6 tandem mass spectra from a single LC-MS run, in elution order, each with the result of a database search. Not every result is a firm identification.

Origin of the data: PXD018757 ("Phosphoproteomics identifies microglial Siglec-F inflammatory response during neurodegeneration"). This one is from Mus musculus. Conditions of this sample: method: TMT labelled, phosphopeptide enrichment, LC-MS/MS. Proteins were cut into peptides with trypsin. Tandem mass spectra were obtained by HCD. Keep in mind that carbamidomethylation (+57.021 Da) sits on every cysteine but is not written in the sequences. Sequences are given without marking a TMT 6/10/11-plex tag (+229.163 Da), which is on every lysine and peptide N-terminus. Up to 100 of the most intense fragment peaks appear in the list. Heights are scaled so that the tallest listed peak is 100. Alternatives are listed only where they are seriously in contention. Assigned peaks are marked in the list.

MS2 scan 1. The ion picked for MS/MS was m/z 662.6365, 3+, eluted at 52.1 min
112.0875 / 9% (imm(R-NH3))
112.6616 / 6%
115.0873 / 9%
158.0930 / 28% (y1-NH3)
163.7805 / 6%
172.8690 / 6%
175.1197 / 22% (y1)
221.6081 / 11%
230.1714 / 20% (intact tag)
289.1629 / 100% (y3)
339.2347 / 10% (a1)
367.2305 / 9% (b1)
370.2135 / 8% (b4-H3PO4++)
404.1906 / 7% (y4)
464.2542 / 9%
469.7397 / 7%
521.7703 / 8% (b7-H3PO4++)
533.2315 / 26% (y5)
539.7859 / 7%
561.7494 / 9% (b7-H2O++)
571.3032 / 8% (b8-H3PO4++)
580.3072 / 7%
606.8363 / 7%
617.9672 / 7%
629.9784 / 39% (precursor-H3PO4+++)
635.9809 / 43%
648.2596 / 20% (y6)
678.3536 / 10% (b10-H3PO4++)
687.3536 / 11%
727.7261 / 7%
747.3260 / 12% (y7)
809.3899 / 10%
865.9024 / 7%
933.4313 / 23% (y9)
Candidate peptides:
1) HFRS(+79.97)SESVVDEDGGR | high
2) HFRSS(+79.97)ESVVDEDGGR | very low
Backbone bonds with an ion: 8 of 14 | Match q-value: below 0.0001

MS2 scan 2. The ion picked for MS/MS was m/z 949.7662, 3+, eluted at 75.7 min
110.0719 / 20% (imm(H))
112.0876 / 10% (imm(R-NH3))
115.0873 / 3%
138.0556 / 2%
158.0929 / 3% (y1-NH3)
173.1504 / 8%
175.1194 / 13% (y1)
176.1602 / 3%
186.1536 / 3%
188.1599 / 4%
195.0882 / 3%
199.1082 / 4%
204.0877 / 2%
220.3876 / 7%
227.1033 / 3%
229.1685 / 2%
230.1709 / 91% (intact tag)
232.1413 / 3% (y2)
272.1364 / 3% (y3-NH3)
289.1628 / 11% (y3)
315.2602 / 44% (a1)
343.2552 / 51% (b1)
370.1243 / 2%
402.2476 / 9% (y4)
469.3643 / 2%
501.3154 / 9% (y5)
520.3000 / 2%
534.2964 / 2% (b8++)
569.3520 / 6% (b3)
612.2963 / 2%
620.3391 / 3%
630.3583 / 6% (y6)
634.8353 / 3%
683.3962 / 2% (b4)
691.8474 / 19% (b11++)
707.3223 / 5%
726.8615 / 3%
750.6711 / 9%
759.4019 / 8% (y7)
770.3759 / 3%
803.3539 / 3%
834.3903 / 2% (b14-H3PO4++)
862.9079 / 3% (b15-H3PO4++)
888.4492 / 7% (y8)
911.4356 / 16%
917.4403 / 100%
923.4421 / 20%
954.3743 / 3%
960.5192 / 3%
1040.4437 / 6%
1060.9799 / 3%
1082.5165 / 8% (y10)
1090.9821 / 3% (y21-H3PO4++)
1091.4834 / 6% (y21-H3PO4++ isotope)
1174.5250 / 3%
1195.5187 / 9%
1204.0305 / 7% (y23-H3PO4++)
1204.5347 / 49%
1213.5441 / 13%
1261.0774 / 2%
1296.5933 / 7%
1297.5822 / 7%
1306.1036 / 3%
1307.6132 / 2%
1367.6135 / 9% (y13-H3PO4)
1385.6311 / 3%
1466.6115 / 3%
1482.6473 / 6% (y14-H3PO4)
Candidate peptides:
1) LPENGGNRAEDS(+79.97)SEGHEEEVLGGR | low
2) LPENGGNRAEDSS(+79.97)EGHEEEVLGGR | very low

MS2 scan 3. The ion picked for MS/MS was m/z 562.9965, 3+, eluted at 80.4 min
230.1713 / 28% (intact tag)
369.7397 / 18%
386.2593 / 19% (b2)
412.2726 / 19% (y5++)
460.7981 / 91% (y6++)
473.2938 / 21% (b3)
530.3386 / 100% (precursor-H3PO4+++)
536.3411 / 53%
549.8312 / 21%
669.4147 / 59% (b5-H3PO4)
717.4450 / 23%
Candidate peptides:
1) VGSLT(+79.97)PPKPPR | high
Backbone bonds with an ion: 4 of 10 | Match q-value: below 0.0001

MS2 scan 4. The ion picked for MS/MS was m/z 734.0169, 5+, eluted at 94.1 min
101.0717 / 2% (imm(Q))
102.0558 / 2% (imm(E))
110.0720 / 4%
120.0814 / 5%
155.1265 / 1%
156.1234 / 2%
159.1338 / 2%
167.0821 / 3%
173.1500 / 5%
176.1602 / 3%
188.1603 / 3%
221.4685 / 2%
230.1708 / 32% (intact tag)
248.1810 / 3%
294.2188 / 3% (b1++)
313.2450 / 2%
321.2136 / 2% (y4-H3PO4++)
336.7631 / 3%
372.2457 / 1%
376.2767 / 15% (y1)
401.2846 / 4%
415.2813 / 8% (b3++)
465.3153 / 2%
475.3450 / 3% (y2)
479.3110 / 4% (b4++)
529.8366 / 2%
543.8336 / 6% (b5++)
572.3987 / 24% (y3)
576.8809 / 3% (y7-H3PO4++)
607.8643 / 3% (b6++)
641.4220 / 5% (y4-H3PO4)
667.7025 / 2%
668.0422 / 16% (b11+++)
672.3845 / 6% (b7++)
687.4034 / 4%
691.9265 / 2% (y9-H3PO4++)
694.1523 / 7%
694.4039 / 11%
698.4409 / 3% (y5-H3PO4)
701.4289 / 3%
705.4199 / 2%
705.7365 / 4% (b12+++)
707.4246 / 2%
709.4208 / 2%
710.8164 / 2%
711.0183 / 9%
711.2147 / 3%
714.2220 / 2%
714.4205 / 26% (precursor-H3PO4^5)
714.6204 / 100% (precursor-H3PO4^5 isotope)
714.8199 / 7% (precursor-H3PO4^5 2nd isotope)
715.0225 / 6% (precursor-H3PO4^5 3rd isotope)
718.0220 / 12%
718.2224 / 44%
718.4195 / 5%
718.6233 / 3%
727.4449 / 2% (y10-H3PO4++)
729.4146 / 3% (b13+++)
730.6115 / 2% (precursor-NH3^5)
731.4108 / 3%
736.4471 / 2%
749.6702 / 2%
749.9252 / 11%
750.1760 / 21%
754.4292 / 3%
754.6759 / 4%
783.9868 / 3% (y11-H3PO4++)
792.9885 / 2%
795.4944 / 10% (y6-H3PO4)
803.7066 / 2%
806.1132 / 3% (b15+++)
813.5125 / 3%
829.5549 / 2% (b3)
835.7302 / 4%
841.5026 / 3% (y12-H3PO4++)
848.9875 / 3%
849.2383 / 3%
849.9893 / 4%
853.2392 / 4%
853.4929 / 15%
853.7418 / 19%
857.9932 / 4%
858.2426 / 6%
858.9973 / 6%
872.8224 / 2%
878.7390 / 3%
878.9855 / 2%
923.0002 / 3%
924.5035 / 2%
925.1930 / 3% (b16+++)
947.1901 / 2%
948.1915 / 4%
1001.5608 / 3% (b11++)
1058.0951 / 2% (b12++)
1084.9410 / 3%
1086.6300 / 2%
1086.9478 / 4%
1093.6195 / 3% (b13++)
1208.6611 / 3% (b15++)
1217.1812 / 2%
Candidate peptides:
1) KLEQEQEGEKDIATEKPGS(+79.97)PVK | very high
Backbone bonds with an ion: 14 of 21 | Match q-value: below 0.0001

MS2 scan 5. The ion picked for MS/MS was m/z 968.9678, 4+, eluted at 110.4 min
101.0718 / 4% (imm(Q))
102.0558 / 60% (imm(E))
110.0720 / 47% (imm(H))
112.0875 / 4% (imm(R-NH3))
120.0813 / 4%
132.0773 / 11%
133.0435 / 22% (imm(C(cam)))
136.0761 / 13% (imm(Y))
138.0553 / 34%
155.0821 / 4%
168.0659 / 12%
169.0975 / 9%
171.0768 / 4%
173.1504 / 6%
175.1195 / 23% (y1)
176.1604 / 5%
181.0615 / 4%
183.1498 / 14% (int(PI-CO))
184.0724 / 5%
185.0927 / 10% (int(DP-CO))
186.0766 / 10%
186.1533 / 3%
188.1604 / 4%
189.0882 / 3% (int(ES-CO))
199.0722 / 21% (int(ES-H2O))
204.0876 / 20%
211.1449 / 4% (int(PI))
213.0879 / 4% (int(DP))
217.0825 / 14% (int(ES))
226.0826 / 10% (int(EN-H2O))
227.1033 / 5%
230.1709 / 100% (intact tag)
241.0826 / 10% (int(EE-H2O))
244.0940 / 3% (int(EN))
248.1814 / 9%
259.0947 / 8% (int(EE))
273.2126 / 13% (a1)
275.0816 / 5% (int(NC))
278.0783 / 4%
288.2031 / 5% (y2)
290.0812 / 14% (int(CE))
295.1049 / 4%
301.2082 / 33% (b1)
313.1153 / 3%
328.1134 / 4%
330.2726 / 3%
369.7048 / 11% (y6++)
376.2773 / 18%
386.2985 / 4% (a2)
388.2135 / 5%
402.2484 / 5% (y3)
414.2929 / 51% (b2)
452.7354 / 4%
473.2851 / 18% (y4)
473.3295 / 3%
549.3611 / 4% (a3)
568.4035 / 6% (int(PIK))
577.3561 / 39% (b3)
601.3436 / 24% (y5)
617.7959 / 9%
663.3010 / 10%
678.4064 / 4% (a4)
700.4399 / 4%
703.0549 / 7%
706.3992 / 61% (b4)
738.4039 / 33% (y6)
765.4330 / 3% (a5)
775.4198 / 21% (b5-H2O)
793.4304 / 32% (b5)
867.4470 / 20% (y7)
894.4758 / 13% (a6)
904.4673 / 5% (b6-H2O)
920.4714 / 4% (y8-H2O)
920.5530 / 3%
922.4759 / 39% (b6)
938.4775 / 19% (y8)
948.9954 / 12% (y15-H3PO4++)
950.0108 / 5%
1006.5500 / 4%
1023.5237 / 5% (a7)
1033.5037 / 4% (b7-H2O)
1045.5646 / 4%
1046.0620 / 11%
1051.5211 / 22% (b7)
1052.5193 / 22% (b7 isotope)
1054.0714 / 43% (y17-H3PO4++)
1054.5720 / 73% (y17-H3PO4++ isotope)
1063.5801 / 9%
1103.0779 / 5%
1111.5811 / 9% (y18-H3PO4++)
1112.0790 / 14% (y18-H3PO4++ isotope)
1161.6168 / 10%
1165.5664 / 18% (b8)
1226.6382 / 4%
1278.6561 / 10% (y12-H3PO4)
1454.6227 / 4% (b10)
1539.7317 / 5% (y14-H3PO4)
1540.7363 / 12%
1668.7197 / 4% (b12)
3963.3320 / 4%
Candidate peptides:
1) ALYESEENCEVDPIKCTAS(+79.97)SLAEHQANLR | low
2) ALYESEENCEVDPIKCTASS(+79.97)LAEHQANLR | low
3) ALYESEENCEVDPIKCT(+79.97)ASSLAEHQANLR | very low

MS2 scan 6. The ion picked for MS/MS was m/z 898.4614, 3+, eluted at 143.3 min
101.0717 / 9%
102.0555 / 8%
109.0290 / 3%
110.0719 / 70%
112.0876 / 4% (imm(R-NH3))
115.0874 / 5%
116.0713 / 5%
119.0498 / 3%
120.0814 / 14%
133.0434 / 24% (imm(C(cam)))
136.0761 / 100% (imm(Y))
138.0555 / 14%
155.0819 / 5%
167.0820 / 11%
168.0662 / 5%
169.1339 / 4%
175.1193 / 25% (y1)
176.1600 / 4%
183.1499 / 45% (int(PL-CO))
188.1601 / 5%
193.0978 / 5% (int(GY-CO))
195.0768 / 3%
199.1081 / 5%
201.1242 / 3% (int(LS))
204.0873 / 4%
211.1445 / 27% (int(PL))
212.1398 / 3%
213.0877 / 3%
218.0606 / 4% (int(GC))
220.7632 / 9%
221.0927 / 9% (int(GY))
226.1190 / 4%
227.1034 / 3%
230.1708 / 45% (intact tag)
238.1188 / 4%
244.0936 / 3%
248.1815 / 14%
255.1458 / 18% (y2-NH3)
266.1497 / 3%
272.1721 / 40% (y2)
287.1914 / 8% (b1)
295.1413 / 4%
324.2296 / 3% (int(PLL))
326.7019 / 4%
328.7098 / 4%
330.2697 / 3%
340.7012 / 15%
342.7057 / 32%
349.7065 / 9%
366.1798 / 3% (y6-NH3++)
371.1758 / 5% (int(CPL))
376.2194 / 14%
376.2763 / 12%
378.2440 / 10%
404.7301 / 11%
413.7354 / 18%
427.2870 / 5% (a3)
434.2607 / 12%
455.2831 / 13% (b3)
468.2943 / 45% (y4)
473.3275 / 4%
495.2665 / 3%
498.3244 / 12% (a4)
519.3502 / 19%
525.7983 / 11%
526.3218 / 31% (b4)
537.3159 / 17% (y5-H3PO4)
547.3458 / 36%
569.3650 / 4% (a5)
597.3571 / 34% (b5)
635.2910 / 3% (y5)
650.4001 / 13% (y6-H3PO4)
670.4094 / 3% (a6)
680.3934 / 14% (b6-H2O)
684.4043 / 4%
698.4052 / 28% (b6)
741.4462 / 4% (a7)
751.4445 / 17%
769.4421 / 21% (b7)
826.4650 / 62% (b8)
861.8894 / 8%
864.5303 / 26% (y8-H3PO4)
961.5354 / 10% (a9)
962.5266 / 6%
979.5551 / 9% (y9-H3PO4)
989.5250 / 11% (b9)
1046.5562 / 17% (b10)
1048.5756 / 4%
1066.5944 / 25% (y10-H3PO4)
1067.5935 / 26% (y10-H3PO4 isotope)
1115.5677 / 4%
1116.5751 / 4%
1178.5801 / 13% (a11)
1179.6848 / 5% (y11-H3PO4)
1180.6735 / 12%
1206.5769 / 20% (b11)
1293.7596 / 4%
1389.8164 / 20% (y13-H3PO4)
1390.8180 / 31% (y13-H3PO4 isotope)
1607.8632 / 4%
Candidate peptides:
1) GPAAATAGYGCPLLSDLTLS(+79.97)PVPR | very high
Backbone bonds with an ion: 14 of 23